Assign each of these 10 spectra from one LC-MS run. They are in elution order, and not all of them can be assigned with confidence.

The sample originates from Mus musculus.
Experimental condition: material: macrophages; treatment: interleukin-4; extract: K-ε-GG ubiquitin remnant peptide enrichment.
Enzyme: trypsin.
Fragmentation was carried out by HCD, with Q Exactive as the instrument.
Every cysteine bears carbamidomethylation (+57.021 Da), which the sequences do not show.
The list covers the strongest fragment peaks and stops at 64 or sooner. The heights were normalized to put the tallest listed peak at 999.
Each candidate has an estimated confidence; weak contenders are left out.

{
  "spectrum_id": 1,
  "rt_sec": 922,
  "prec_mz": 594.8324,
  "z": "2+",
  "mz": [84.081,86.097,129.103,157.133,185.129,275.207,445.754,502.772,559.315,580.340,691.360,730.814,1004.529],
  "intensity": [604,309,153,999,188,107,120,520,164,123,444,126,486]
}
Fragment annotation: imm K-NH3 at 84.081; imm L/I at 86.097; y1-H2O at 129.103; a2 at 157.133; b2 at 185.129; y2 at 275.207; y8^2 at 502.772; y9^2 at 559.315; y6 at 691.360; y8 at 1004.529
Peptide: AIAK[GG]TEGEKK
ID confidence: highly likely, 90%
Chemical formula: C50H89N15O18
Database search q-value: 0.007

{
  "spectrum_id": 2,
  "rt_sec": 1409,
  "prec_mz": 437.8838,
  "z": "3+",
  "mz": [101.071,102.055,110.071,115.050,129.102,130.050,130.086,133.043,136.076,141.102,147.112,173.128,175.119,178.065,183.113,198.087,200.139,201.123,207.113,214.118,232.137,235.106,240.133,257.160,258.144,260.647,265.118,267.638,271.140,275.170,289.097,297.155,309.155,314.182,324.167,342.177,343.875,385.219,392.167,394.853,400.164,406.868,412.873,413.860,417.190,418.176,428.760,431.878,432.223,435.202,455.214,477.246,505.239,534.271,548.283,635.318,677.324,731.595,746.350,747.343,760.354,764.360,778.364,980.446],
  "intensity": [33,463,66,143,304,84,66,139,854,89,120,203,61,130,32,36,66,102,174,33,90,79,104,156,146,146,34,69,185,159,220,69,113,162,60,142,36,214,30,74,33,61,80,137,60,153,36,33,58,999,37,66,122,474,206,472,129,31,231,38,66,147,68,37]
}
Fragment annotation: imm E at 102.055; y1-H2O at 129.102; y1-NH3 at 130.086; imm C(cam) at 133.043; y1 at 147.112; y6-H2O^2 at 309.155; precursor-H2O^3 at 431.878; y4 at 477.246; y5 at 548.283; y6 at 635.318; b5 at 677.324; b6-H2O at 746.350; b6-NH3 at 747.343; b6 at 764.360
Peptide: K[GG]EFSASAIGCK
ID confidence: about even, 55%

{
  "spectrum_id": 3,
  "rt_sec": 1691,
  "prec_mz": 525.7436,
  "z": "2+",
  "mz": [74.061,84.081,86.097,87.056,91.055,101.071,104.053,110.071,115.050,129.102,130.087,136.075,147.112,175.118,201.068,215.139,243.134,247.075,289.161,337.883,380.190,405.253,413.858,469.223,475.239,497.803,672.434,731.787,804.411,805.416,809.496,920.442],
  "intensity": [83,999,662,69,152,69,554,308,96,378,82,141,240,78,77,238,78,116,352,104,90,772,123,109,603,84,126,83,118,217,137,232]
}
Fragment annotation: imm M at 104.053; y1 at 175.118; b2 at 247.075; y3 at 289.161; y4 at 475.239; y6 at 804.411
Peptide: MDSK[GG]WGGR
ID confidence: more likely than not, 65%

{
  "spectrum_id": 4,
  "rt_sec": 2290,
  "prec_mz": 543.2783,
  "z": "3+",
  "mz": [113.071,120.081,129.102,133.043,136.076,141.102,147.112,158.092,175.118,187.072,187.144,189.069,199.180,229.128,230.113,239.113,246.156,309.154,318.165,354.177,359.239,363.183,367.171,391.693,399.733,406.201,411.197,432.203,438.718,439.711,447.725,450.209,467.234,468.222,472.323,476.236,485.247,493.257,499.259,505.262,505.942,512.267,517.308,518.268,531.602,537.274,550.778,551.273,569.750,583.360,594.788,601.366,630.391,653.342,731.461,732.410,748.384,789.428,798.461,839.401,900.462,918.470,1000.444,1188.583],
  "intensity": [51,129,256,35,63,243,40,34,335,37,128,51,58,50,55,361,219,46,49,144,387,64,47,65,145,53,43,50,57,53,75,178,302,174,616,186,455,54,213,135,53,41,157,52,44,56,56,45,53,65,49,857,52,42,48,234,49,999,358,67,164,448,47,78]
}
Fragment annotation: none
Peptide: no confident match

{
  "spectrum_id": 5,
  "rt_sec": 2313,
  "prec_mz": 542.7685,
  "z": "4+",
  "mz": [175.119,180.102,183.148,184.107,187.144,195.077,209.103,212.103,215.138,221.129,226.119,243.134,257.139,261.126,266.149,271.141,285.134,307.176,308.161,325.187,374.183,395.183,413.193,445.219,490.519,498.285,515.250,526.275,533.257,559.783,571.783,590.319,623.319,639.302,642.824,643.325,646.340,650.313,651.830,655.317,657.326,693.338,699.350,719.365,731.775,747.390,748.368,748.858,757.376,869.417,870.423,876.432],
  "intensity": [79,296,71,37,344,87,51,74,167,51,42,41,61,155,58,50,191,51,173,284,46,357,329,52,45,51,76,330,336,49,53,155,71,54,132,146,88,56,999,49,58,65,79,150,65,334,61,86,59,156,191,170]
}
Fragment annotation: none
Peptide: unknown

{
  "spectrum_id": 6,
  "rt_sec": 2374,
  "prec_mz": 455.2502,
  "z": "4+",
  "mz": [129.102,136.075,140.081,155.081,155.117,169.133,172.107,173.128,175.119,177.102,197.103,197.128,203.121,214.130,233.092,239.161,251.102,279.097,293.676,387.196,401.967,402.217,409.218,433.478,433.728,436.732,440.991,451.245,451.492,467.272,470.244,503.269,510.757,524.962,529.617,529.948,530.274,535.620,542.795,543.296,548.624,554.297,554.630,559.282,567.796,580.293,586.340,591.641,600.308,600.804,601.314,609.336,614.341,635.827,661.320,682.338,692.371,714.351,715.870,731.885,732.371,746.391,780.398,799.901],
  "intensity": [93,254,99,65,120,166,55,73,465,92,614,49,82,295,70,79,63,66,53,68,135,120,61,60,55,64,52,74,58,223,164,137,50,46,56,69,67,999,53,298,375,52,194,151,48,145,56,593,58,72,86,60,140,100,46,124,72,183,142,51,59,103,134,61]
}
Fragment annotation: none
Peptide: no peptide assigned

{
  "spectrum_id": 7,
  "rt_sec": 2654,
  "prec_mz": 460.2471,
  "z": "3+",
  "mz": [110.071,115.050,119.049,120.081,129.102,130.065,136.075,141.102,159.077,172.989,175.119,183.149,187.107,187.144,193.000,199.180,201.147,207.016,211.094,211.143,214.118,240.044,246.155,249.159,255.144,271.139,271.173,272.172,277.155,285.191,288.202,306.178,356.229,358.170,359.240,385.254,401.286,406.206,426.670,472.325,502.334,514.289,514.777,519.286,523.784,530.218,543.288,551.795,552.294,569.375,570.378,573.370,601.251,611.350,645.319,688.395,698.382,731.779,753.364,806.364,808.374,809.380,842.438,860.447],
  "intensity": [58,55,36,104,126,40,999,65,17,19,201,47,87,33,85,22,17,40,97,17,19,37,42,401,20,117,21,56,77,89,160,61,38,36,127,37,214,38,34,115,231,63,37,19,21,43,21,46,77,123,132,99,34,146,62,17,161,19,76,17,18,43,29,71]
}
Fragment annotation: none
Peptide: no confident match

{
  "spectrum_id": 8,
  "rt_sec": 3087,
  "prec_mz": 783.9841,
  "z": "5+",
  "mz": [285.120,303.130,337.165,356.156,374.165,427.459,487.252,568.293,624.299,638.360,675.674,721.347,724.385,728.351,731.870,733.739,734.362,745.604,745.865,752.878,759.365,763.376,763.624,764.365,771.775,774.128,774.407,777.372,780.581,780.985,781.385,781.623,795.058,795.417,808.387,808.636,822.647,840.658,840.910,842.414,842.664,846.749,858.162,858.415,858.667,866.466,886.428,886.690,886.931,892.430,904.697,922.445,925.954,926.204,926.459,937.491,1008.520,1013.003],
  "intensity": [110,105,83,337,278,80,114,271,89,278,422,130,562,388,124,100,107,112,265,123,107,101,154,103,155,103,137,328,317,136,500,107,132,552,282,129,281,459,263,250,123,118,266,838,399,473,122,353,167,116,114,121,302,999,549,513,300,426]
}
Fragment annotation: none
Peptide: no reliable match

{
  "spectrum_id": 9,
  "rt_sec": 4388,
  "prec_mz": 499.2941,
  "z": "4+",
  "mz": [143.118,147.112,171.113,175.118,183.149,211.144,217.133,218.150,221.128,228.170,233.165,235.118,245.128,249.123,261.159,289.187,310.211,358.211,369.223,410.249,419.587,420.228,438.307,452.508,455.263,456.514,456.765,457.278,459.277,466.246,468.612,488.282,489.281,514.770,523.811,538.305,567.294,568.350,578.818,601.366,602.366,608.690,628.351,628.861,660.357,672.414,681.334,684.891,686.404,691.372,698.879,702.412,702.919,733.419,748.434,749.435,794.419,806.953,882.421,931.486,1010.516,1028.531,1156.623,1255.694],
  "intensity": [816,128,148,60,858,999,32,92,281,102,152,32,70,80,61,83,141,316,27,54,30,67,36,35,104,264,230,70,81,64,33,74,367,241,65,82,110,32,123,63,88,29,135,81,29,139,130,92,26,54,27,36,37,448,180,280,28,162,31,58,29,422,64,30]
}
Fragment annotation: none
Peptide: unknown

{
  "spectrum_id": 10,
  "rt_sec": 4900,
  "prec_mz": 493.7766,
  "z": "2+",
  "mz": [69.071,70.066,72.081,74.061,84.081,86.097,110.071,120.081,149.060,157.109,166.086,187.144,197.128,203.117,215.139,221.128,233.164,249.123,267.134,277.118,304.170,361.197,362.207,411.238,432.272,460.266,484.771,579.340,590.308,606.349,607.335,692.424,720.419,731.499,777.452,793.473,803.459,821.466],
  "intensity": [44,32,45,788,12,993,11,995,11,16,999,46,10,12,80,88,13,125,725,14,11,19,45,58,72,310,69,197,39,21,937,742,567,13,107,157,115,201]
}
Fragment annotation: none
Peptide: none found